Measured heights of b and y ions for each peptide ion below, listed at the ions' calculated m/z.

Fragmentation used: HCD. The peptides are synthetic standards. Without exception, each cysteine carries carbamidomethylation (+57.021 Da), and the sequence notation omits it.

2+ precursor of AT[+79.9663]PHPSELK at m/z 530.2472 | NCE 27
[147.113:12] <y1>
[253.058:13] <b2>
[260.197:34] <y2>
[355.695:3] <y6(2+)>
[389.239:1] <y3>
[404.222:100] <y7(2+)>
[476.271:2] <y4>
[487.170:10] <b4>
[494.729:3] <y8(2+)>
[573.324:50] <y5>
[710.383:12] <y6>
[800.297:11] <b7>
[807.436:31] <y7>
[913.382:4] <b8>

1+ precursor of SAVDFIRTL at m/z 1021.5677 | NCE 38
[159.076:37] <b2>
[258.145:20] <b3>
[373.172:73] <b4>
[389.251:20] <y3>
[502.335:9] <y4>
[520.240:31] <b5>
[633.324:4] <b6>
[649.403:100] <y5>
[764.430:5] <y6>
[789.425:22] <b7>
[863.499:2] <y7>
[890.473:5] <b8>

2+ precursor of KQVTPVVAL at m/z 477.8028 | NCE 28
[132.102:35] <y1>
[203.139:60] <y2>
[277.668:8] <b5(2+)>
[302.207:4] <y3>
[327.203:6] <b6(2+)>
[356.229:5] <b3>
[376.737:10] <b7(2+)>
[412.255:4] <b8(2+)>
[457.277:11] <b4>
[498.329:3] <y5>
[554.330:4] <b5>
[599.376:1] <y6>
[653.398:100] <b6>
[752.466:88] <b7>
[823.504:28] <b8>

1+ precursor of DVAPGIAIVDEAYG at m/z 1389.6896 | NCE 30
[215.103:12] <b2>
[286.140:20] <b3>
[383.193:15] <b4>
[440.214:20] <b5>
[553.298:59] <b6>
[624.335:100] <b7>
[737.419:85] <b8>
[836.488:15] <b9>
[1080.557:20] <b11>
[1104.557:32] <y11>
[1151.594:10] <b12>